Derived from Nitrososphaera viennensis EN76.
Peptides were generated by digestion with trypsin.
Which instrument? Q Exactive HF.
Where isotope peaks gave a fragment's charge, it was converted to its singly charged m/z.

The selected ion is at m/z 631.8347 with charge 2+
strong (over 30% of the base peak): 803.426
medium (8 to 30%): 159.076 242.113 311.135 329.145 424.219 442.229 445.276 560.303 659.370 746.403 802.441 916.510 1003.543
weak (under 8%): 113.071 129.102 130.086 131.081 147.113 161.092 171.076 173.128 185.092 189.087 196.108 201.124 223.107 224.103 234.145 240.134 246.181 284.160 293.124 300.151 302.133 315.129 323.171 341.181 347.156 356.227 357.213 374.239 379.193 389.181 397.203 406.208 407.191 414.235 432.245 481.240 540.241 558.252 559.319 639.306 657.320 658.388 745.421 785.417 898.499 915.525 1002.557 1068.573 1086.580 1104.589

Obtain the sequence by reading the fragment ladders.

Neutral mass 1261.655 Da (precursor m/z 631.8347, 2+).

y series, read from the C-terminus, starting from water plus a proton (19.018):
y1 147.113: +128.095 = K
y2 246.181: +99.068 = V
y3 374.239: +128.058 = Q
y4 445.276: +71.037 = A
y5 560.303: +115.027 = maybe D
y6 659.370: +99.067 = V
y7 746.403: +87.033 = S
y8 803.426: +57.023 = G
y9 916.510: +113.084 = L/I
y10 1003.543: +87.033 = S
y11 1104.589: +101.046 = T
Subtracting the last y ion from MH+: 158.07 = a gap consistent with A + S, or G + T

b series (read from the N-terminus; start 1.007, a proton):
b2 159.076: +158.069 = a gap consistent with A + S, or G + T
b4 347.156: +188.080 = a gap consistent with G + M, or S + T

So far the sequence reads (158.069 Da)TSLGSV(115.027 Da)AQVK, with masses in place of the unread parts. Leu and Ile weigh the same, so both are written L.

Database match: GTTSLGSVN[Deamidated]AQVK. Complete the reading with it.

The gap of 158.069 is GT, calculated 158.069.
The gap of 115.027 is N[Deamidated], calculated 115.027.
The whole peptide comes to 1261.651 Da, against 1261.655 measured.

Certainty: 98%
Fragment matches: 129.102 = y(1)-H2O; 130.086 = y(1)-NH3; 131.081 = a(2); 147.113 = y(1); 159.076 = b(2); 161.092 = internal-TS-CO; 171.076 = internal-TS-H2O; 173.128 = internal-SL-CO; 189.087 = internal-TS; 201.124 = internal-SL; 242.113 = b(3)-H2O; 246.181 = y(2); 302.133 = internal-SVN[Deamidated]; 315.129 = internal-N[Deamidated]AQ; 329.145 = b(4)-H2O; 347.156 = b(4); 356.227 = y(3)-H2O; 357.213 = y(3)-NH3; 374.239 = y(3); 442.229 = b(5)-H2O; 445.276 = y(4); 560.303 = y(5); 659.370 = y(6); 746.403 = y(7); 785.417 = y(8)-H2O; 803.426 = y(8); 898.499 = y(9)-H2O; 916.510 = y(9); 1003.543 = y(10); 1086.580 = y(11)-H2O; 1104.589 = y(11)